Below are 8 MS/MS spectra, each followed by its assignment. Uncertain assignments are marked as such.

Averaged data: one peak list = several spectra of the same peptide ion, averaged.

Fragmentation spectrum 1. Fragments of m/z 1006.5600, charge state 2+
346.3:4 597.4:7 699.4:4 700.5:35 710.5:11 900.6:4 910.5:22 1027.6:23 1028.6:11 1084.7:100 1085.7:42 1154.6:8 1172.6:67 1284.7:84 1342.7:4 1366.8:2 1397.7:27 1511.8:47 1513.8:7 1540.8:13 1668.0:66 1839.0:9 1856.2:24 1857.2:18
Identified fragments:
| m/z | ion |
|---|---|
| 597.4 | b4-H2O |
| 699.4 | y13++ |
| 700.5 | a5 |
| 710.5 | b5-H2O |
| 900.6 | a7 |
| 910.5 | b7-H2O |
| 1027.6 | y9 |
| 1028.6 | y9 13C |
| 1084.7 | y10 |
| 1085.7 | y10 13C |
| 1154.6 | y11-NH3 |
| 1284.7 | y12 |
| 1397.7 | y13 |
| 1511.8 | y14 |
| 1668.0 | y16 |
Putative peptide: [TMT6plex]-DGVNLLSGPTWAVQLGR (0.90)
Formula: C87[13C]4H147N24[15N]O26
Stretches of unproven order: G2-V3, L6-S7, P9-R17

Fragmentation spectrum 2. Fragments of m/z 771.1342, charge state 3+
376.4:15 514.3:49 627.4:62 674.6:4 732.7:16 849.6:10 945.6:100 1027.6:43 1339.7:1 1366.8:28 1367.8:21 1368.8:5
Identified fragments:
| m/z | ion |
|---|---|
| 376.4 | y1 |
| 514.3 | b5++ |
| 627.4 | b7++ |
| 674.6 | b8-H2O++ |
| 732.7 | b9++ |
| 945.6 | y6 |
| 1027.6 | b5 |
| 1366.8 | b8 |
| 1367.8 | b8 13C |
Putative peptide: [TMT6plex]-K[TMT6plex]EDPVPELPPYLVK[TMT6plex] (0.90)
Formula: C101[13C]12H182N19[15N]3O28
Stretches of unproven order: K1-V5, P6-E7, P10-V13

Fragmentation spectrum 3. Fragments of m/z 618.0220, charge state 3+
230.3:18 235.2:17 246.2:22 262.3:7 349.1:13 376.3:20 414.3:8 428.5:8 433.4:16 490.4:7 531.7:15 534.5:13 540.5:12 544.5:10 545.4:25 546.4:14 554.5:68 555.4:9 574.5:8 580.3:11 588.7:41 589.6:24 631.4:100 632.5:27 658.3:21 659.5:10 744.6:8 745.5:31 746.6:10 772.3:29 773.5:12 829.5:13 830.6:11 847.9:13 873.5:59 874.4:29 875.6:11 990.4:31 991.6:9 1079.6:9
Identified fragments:
| m/z | ion |
|---|---|
| 376.3 | y1 |
| 414.3 | b2 |
| 428.5 | b6-H2O++ |
| 433.4 | y2 |
| 490.4 | y7++ |
| 534.5 | y3 |
| 545.4 | b3 |
| 554.5 | b8++ |
| 631.4 | y4 |
| 632.5 | y4 13C |
| 658.3 | b4 |
| 744.6 | a5 |
| 745.5 | y5 |
| 746.6 | y5 13C |
| 772.3 | b5 |
| 773.5 | b5 13C |
| 873.5 | b6 |
| 874.4 | b6 13C |
Putative peptide: [TMT6plex]-AIMINTPHNPTGK[TMT6plex] (0.99)
Formula: C76[13C]8H140N20[15N]2O22S
Stretches of unproven order: A1-I2, P7-H8

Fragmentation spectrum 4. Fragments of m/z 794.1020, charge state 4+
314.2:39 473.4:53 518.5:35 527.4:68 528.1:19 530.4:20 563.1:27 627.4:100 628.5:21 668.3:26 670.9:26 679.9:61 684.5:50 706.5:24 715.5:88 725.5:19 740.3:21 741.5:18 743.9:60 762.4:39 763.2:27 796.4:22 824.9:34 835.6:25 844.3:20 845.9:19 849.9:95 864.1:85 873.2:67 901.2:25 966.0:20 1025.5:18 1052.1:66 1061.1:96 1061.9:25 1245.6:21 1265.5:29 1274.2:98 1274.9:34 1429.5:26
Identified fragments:
| m/z | ion |
|---|---|
| 314.2 | y4++ |
| 473.4 | y2 |
| 527.4 | y10++ |
| 530.4 | y3 |
| 563.1 | y11++ |
| 627.4 | y4 |
| 628.5 | y4 13C |
| 668.3 | b3 |
| 679.9 | b11++ |
| 684.5 | y5 |
| 715.5 | b12++ |
| 725.5 | b4 |
| 796.4 | b5 |
| 835.6 | y16-H2O++ or b6-H2O |
| 844.3 | y16++ |
| 845.9 | b15++ |
| 873.2 | y17++ |
| 1025.5 | b18++ |
| 1052.1 | b19-H2O++ |
| 1061.1 | b19++ |
| 1245.6 | b24++ |
| 1274.2 | b25++ |
| 1429.5 | b12 |
Putative peptide: [TMT6plex]-M[Oxidation]YQGAGEDM[Oxidation]GGAGGM[Oxidation]DEDAPAGSGGPGPK[TMT6plex] (0.90)
Formula: C123[13C]8H203N33[15N]2O50S3
Stretches of unproven order: M1-Q3, G6-G11, G14-M15, D16-D18, P20-G24, P28-K29

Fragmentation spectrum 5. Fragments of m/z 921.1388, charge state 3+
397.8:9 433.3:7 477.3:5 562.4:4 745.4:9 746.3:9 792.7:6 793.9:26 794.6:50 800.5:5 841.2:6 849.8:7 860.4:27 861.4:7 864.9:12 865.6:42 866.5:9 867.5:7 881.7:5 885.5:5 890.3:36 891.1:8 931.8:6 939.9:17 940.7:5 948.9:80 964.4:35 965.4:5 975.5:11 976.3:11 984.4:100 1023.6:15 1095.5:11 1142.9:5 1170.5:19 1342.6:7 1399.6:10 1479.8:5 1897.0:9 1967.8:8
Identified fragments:
| m/z | ion |
|---|---|
| 397.8 | y5++ |
| 433.3 | y6++ |
| 477.3 | y2 |
| 562.4 | b3 |
| 792.7 | b14++ |
| 794.6 | y5 |
| 849.8 | b15++ |
| 860.4 | b6 |
| 861.4 | b6 13C |
| 865.6 | y6 |
| 866.5 | y6 13C |
| 890.3 | b16-H2O++ |
| 939.9 | b17-H2O++ |
| 948.9 | b17++ |
| 964.4 | y7 |
| 965.4 | y7 13C |
| 975.5 | b18-H2O++ |
| 984.4 | b18++ |
| 1023.6 | b7 |
| 1142.9 | b21++ |
| 1170.5 | b8 |
| 1342.6 | b10 |
| 1399.6 | b11 |
| 1897.0 | b17 |
| 1967.8 | b18 |
Putative peptide: [TMT6plex]-GFQQGLYM[Oxidation]GN[Deamidated]GGGANVVAPGYTK[TMT6plex] (0.90)
Formula: C117[13C]8H191N29[15N]2O37S
Stretches of unproven order: G1-Q3, Q4-L6, G9-N10, G12-A14, P19-Y21, T22-K23

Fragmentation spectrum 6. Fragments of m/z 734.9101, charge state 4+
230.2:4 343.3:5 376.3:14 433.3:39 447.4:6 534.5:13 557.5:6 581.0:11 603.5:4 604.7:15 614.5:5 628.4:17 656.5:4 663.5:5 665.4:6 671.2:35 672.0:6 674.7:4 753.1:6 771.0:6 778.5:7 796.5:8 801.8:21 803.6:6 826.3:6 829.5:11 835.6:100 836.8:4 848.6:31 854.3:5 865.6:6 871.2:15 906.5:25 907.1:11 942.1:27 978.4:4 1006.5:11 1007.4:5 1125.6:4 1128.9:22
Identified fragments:
| m/z | ion |
|---|---|
| 376.3 | y1 |
| 433.3 | y2 |
| 534.5 | y3 |
| 557.5 | b6++ |
| 614.5 | b8++ |
| 663.5 | y4-H2O |
| 671.2 | b9++ |
| 771.0 | b11++ |
| 778.5 | y5-H2O |
| 796.5 | y5 |
| 835.6 | b12++ |
| 871.2 | b13++ |
| 906.5 | b14++ |
| 942.1 | b15++ |
| 1006.5 | b16++ |
| 1125.6 | y8 |
| 1128.9 | b18++ |
Putative peptide: [TMT6plex]-K[TMT6plex]LDGQLGGLLSEAAAEEDFTGK[TMT6plex] (0.99)
Formula: C121[13C]12H217N28[15N]3O42
Stretches of unproven order: K1-L6, L10-S11

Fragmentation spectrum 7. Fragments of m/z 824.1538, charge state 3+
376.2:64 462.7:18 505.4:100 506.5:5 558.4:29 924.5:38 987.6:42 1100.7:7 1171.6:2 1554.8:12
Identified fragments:
| m/z | ion |
|---|---|
| 376.2 | y1 |
| 462.7 | b8++ |
| 505.4 | y2 |
| 506.5 | y2 13C |
| 558.4 | y3-H2O |
| 924.5 | b8 |
| 987.6 | y7 |
| 1100.7 | y8 |
| 1554.8 | b14 |
Putative peptide: [TMT6plex]-IGLAGLAVM[Oxidation]GQNLALNIAEK[TMT6plex] (0.90)
Formula: C104[13C]8H194N26[15N]2O31S
Stretches of unproven order: I1-V8, M9-N12, L15-A18

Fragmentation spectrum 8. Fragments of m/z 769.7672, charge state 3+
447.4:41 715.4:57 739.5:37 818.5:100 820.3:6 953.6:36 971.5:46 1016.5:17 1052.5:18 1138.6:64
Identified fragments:
| m/z | ion |
|---|---|
| 447.4 | y4 |
| 971.5 | y10 |
| 1052.5 | y11-H2O |
| 1138.6 | b9 |
Putative peptide: [TMT6plex]-INPADIGDIVVGTVLGPGSQR (0.60)

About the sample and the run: Sample organism: Zea mays. Spectra were acquired by CID fragmentation. The fragment scans are low resolution (about ±0.5 m/z).